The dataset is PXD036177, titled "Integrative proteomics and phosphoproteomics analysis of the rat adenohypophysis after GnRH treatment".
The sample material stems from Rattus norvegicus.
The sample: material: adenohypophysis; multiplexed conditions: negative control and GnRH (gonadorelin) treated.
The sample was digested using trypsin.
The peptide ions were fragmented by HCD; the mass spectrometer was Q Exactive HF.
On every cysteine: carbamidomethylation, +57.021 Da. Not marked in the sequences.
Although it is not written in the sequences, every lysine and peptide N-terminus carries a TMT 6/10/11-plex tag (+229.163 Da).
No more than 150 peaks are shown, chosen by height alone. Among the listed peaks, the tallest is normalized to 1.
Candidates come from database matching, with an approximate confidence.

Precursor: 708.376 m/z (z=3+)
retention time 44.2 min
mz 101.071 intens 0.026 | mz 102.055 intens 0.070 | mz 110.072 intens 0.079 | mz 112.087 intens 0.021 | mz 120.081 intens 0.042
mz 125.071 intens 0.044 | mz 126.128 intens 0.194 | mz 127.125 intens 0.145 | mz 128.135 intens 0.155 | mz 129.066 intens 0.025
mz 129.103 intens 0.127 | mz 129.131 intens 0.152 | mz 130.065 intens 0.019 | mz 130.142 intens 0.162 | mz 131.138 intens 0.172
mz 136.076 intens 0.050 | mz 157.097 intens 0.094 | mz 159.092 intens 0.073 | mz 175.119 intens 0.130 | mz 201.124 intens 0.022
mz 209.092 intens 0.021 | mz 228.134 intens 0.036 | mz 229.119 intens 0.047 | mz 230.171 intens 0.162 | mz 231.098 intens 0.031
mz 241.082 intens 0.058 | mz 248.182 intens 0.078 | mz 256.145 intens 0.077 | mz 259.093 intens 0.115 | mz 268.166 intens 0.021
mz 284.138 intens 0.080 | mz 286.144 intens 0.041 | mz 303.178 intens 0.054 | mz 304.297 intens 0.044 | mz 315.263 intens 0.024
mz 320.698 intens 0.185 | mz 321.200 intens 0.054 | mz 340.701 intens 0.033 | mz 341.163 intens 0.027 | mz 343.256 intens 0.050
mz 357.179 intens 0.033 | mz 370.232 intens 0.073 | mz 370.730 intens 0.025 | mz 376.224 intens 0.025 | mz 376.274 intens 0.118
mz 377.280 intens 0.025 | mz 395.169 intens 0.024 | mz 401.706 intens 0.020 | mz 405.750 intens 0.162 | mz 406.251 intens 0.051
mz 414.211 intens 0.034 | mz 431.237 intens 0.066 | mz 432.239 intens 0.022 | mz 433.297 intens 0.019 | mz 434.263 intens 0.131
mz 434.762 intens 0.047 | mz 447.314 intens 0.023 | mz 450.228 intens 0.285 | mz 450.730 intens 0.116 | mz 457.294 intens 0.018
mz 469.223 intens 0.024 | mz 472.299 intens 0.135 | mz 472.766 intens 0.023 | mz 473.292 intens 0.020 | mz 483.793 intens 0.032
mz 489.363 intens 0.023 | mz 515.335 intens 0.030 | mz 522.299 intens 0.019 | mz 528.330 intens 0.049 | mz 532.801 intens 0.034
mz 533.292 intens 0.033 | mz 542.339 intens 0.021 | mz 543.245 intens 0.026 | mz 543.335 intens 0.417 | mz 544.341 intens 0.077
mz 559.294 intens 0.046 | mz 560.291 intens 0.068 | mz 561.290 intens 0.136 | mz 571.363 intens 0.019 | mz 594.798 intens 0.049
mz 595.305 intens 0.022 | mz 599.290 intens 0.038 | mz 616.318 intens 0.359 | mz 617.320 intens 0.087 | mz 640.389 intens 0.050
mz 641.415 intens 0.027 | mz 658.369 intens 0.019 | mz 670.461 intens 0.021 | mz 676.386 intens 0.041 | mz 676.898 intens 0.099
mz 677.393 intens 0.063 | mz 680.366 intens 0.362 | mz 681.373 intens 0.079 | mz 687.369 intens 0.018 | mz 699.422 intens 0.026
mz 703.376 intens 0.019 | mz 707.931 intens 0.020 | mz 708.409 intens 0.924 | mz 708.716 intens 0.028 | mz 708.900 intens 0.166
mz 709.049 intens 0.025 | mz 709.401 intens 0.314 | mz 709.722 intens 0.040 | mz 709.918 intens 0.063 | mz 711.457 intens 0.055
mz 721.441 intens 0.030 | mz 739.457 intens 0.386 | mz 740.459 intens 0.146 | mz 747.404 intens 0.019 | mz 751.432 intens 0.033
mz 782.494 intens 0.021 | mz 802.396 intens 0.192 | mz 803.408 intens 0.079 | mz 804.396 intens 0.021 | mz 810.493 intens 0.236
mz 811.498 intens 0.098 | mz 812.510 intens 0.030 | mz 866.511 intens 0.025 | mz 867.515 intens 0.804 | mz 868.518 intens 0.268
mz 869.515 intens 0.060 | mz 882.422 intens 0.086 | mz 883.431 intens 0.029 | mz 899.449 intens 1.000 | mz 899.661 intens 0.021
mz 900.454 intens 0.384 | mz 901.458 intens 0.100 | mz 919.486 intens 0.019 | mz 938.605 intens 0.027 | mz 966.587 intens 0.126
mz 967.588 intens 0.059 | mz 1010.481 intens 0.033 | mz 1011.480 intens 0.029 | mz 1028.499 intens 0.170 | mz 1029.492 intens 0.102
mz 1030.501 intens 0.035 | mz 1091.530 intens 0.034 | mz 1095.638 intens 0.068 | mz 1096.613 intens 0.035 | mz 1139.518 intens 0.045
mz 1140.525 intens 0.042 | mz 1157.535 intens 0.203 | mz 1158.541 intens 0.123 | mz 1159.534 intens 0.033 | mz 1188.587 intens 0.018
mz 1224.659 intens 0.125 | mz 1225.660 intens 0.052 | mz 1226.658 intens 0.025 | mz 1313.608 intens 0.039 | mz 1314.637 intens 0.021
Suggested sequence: LEAPVAGVEEPWGQQQR
Probability correct: 99%
PTMs: only the fixed ones; Formula: C91[13C]4H148N25[15N]O29; Calculated mass: 2122.1010 Da; Cleavages seen: 16 of 16; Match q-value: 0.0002; Source protein: Protein HEXIM1 (Hexim1, Q5M9G1); Location: 127-143
Identified fragments:
  175.119 y1
  303.178 y2
  431.237 y3
  559.294 y4
  616.318 y5
  802.396 y6
  401.706 y6^2
  899.449 y7
  450.228 y7^2
  1028.499 y8
  1157.535 y9
  343.256 b1
  472.299 b2
  543.335 b3
  640.389 b4
  739.457 b5
  810.493 b6
  867.515 b7
  966.587 b8
  1095.638 b9
  1224.659 b10
  414.211 y3-NH3
  599.290 y5-NH3
  882.422 y7-NH3
  1010.481 y8-H2O
  1139.518 y9-H2O
  721.441 b5-H2O
  315.263 a1
  515.335 a3
  711.457 a5
  782.494 a6
  129.066 internal AG
  129.103 internal GV-CO
  157.097 internal GV
  201.124 internal VE-CO
  228.134 internal VAG
  229.119 internal VE
  231.098 internal EE-CO
  241.082 internal EE-H2O
  256.145 internal PW-CO
  259.093 internal EE
  268.166 internal APV
  284.138 internal PW
  341.163 internal PWG
  357.179 internal AGVE
  469.223 internal PWGQ
  101.071 immonium Q
  102.055 immonium E
  112.087 immonium R-NH3
  159.092 immonium W
  230.171 intact tag
  126.128 reporter
  127.125 reporter
  128.135 reporter
  129.131 reporter
  130.142 reporter
  131.138 reporter
  432.239 y3 M+1
  450.730 y7^2 M+1
  544.341 b3 M+1
  617.320 y5 M+1
  740.459 b5 M+1
  811.498 b6 M+1
  868.518 b7 M+1
  869.515 b7 M+2
  883.431 y7-NH3 M+1
  900.454 y7 M+1
  901.458 y7 M+2
  967.588 b8 M+1
  1011.480 y8-H2O M+1
  1140.525 y9-H2O M+1
  1158.541 y9 M+1
  1225.660 b10 M+1
  1226.658 b10 M+2